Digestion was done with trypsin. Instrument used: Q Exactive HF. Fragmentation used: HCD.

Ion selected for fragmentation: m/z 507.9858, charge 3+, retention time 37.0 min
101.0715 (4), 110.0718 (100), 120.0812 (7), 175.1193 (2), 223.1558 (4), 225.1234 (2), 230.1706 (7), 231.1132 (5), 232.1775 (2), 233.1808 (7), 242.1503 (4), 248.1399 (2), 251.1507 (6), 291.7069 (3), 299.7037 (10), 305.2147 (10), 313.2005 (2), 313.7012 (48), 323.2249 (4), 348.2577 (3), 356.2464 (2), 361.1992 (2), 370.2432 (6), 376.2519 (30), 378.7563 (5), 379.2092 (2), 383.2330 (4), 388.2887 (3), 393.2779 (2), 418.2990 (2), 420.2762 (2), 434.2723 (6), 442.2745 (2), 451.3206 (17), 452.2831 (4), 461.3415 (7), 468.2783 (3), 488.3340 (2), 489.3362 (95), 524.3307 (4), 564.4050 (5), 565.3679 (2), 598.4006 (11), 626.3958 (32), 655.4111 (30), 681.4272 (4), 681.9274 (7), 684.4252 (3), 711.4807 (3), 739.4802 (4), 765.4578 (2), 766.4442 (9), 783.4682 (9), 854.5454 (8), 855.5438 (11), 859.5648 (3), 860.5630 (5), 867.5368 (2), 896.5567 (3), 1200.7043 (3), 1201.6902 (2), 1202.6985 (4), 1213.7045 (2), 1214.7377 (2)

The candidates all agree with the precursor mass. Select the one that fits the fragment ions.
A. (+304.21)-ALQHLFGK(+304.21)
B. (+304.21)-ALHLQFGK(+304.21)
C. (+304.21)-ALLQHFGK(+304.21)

Answer: B
Match counts for b and y ions: 6 for A, 12 for B and 6 for C.

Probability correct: 99%
Matched peaks: [(101.0715, "imm Q"), (110.0718, "imm H"), (120.0812, "imm F"), (223.1558, "LH-CO internal"), (242.1503, "LQ internal"), (251.1507, "LH internal"), (305.2147, "tag ion"), (313.7012, "b3(2+)"), (348.2577, "a1"), (370.2432, "b4(2+)"), (376.2519, "b1"), (379.2092, "HLQ internal"), (434.2723, "b5(2+)"), (451.3206, "y1"), (461.3415, "a2"), (489.3362, "b2"), (598.4006, "a3"), (626.3958, "b3"), (655.4111, "y3"), (711.4807, "a4"), (739.4802, "b4"), (765.4578, "y4-H2O"), (766.4442, "y4-NH3"), (783.4682, "y4"), (867.5368, "b5"), (896.5567, "y5")]